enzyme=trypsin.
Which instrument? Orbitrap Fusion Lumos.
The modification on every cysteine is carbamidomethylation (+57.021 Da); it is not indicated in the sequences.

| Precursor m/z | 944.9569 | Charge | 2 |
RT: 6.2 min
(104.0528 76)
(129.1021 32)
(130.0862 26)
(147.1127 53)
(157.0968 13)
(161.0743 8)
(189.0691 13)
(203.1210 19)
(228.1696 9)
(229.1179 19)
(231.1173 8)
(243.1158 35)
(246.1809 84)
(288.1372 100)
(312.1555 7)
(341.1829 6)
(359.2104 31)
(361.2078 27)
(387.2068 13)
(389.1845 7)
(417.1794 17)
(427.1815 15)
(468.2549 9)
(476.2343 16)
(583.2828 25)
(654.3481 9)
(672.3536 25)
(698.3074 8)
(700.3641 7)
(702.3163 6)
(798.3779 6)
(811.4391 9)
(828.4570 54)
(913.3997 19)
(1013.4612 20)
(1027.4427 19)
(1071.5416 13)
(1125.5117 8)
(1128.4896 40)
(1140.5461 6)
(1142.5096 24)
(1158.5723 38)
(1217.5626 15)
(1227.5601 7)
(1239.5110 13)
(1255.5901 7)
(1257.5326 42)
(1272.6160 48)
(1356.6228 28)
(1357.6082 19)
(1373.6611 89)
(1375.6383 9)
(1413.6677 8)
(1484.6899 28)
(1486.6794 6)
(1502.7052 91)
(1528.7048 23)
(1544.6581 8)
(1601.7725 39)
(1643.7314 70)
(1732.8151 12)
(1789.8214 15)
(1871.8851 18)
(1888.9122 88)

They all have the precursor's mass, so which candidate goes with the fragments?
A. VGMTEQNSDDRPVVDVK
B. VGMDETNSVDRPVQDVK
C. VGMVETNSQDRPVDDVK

Choice C (VGMVETNSQDRPVDDVK).

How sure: 99%
Peak assignments:
104.05 → imm M
129.10 → a2
130.09 → y1-NH3
147.11 → y1
157.10 → b2
161.07 → int GM-CO
189.07 → int GM
203.12 → int MV-CO
228.17 → y2-H2O
229.12 → int VE
231.12 → int MV
246.18 → y2
288.14 → b3
312.16 → int PVD
359.21 → a4
361.21 → y3
387.21 → b4
417.18 → int GMVE
427.18 → int PVDD
468.25 → int DRPV
476.23 → y4
654.35 → y6-H2O
672.35 → y6
828.46 → y7
1071.54 → y9
1158.57 → y10
1217.56 → b11
1255.59 → y11-NH3
1272.62 → y11
1373.66 → y12
1413.67 → b13
1484.69 → y13-H2O
1502.71 → y13
1528.70 → b14
1601.77 → y14
1643.73 → b15
1732.82 → y15
1789.82 → y16
1888.91 → parent